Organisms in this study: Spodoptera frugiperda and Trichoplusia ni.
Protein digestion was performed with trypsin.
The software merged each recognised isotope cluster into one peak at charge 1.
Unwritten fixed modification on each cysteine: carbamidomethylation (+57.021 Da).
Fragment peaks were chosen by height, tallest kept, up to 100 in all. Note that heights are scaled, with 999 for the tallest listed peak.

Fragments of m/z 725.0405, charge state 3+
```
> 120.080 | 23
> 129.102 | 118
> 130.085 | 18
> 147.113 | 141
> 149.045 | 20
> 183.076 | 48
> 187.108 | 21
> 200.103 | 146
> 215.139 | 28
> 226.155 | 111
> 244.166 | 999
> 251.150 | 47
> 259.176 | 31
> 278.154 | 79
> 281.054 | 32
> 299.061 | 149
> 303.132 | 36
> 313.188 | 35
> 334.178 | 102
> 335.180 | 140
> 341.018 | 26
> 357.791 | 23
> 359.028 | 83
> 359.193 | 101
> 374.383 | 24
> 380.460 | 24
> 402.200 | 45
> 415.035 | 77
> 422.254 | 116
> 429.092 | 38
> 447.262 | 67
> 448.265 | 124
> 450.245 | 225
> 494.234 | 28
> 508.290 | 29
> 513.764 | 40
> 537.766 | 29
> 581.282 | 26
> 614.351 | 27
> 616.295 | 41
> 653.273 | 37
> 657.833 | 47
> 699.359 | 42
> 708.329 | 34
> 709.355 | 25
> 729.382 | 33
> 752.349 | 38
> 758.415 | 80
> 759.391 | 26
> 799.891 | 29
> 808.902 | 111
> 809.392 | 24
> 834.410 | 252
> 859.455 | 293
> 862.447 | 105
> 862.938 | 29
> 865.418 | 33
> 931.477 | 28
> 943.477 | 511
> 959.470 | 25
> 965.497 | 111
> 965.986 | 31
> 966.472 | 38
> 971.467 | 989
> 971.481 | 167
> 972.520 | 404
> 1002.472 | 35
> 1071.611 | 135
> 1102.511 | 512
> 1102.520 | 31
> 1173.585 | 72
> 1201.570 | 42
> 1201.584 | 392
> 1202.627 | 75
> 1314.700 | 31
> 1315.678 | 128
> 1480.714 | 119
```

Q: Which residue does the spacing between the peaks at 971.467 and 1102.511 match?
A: Taking the difference yields 131.044, in agreement with methionine (M), residue mass 131.040.

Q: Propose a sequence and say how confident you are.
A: AQLHPETGHMVITSNVVDPK
Confidence: 0.99
Other contenders: none close

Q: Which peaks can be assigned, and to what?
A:
y1 +K: 147.113
y2 +P: 244.166
y3 +D: 359.193
y7: 758.415
y8 +T: 859.455
y9 +I: 972.520
y10 +V: 1071.611
y11 +M: 1202.627
y16^2: 862.447
b2 +AQ: 200.103
b3 +L: 313.188
b4 +H: 450.245
b8: 834.410
b9 +H: 971.467
b10 +M: 1102.511
b11 +V: 1201.584
b12^2 +I: 657.833
b15^2 +TSN: 808.902
y1-H2O: 129.102
y1-NH3: 130.085
y2-H2O: 226.155
b2-NH3: 183.076
b7-H2O: 759.391
b13-H2O^2: 699.359
b15-H2O^2: 799.891
a4: 422.254
a9: 943.477
a11: 1173.585
internal IT: 215.139
internal LH: 251.150
internal TSN: 303.132
internal TSNV: 402.200
internal PETGHM: 653.273